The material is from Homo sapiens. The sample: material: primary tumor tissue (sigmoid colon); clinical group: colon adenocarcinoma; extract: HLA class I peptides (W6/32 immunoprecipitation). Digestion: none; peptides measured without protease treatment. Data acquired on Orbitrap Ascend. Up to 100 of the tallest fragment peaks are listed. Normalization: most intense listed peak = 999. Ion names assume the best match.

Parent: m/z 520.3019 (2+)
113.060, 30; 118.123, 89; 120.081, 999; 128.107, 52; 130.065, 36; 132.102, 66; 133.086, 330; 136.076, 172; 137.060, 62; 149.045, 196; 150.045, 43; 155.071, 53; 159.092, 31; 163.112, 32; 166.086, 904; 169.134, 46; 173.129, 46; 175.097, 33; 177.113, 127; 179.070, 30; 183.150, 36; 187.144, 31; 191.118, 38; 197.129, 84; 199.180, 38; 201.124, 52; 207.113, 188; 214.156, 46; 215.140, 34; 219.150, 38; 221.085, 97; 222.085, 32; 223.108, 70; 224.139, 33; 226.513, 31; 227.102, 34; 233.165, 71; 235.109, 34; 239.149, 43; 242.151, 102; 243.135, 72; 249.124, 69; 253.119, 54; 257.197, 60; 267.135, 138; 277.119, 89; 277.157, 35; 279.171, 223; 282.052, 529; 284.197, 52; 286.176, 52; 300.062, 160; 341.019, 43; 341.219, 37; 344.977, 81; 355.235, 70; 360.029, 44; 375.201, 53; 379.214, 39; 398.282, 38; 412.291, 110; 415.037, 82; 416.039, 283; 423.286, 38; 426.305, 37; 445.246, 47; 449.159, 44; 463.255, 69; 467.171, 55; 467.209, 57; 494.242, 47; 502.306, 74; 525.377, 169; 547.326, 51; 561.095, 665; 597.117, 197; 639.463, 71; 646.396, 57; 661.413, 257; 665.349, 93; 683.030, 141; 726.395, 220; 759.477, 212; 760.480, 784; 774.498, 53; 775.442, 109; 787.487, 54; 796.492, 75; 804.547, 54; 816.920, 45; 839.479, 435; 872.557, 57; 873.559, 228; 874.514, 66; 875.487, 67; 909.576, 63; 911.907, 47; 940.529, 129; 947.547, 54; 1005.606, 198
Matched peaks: F immonium 120.081; y_1 166.086; a_2 173.129; b_2 201.124; y_2-H2O 235.109; y_2 253.119; y_6 726.395; b_7 787.487; y_7 839.479; b_8 874.514; y_8 940.529
Rank 1: VTIGRLFSF [0.95]
Monoisotopic mass: 1038.5862 Da
Precursor error: +2.9 ppm
Matched intensity: 25%
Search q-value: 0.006
Protein's organism: Homo sapiens